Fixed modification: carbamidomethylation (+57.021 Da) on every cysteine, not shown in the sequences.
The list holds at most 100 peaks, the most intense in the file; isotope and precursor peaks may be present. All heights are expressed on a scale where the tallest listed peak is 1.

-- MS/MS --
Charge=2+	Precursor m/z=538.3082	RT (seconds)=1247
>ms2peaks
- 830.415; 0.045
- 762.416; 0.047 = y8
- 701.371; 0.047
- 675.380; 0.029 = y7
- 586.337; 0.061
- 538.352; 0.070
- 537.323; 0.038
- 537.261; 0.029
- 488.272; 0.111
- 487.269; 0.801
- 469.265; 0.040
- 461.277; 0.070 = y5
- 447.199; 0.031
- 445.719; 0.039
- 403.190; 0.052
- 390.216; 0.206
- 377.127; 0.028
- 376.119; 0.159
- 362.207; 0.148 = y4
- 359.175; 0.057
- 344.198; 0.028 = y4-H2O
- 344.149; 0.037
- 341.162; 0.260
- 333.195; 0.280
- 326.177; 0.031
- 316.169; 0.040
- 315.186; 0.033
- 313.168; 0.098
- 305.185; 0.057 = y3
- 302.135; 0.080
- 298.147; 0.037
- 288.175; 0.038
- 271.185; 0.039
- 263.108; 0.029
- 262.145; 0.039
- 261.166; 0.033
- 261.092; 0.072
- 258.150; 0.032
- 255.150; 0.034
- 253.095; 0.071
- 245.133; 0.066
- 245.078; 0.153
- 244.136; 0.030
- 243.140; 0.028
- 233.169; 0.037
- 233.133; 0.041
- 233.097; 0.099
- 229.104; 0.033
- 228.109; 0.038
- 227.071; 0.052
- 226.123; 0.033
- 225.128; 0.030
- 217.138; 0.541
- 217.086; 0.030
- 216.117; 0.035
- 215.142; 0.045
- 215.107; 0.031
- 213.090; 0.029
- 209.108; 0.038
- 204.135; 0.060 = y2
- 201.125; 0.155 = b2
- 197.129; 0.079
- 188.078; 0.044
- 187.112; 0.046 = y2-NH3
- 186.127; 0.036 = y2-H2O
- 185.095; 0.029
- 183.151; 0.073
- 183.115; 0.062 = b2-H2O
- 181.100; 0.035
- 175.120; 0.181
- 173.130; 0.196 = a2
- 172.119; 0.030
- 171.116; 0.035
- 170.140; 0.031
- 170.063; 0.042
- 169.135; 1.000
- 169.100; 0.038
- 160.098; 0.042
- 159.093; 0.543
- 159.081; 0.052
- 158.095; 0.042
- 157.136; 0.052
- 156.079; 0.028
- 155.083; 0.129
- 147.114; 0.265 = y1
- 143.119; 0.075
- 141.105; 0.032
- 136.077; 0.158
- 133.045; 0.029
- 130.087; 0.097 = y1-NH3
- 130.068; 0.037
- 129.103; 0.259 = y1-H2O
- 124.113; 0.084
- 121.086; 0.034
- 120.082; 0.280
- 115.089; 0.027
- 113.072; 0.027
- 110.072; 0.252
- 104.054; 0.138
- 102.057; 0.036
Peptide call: ISLSDVVGTGK 0.90
Theoretical neutral mass: 1074.5921 Da | Mass error: +9.1 ppm | Share of listed intensity explained: 16% | Cleavages seen: 8 of 10 | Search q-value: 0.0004 | Precursor neutral mass: 1074.602 Da | Order not fixed by the main ion series: I1-S2, D5-V6

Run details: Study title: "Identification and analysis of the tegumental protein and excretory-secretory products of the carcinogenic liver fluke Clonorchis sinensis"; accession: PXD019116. The study covers Rattus norvegicus and Clonorchis sinensis. Conditions of this sample: time: adult stage. The digesting enzyme was trypsin. Instrument for these spectra: LTQ Orbitrap Elite.